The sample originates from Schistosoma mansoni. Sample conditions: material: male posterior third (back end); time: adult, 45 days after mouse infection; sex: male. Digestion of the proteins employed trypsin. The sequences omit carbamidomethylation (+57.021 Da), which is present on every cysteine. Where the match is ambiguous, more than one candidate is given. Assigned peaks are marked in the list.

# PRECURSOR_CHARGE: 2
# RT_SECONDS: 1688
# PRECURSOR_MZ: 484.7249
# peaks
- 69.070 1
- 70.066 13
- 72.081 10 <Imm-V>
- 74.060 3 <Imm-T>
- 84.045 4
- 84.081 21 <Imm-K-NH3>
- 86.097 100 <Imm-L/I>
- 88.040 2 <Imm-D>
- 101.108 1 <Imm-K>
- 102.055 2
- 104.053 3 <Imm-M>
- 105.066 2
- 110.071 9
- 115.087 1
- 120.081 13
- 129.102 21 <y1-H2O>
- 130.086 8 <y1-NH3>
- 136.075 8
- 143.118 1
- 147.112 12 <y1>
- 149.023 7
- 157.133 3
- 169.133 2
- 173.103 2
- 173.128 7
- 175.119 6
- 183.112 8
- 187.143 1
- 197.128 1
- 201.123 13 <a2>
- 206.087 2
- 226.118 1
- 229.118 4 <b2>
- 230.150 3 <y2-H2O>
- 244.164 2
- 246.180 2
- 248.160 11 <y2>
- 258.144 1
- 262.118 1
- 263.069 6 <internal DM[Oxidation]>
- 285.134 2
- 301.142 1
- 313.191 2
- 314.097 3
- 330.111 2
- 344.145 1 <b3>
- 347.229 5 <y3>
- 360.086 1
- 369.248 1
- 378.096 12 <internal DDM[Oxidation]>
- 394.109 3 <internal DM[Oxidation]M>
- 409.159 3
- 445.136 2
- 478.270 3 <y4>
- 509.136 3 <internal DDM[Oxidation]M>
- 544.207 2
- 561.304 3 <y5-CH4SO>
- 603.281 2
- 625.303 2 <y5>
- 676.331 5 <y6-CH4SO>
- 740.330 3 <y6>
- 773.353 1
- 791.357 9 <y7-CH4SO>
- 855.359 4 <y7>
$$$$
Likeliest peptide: LDDM[Oxidation]MVTK
Match probability: 95%
Runners-up: LDDMM[Oxidation]VTK - 5%
Too few site-determining ions to place the modification firmly.
Calculated monoisotopic mass: 967.4355 Da; Share of listed intensity explained: 69%; Bonds covered: 7 of 7; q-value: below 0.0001; Protein: Sm 20.8 (Sm 20.8, P91804); Residues: 33-40; Taxon: Schistosoma mansoni; Neutral mass: 967.435 Da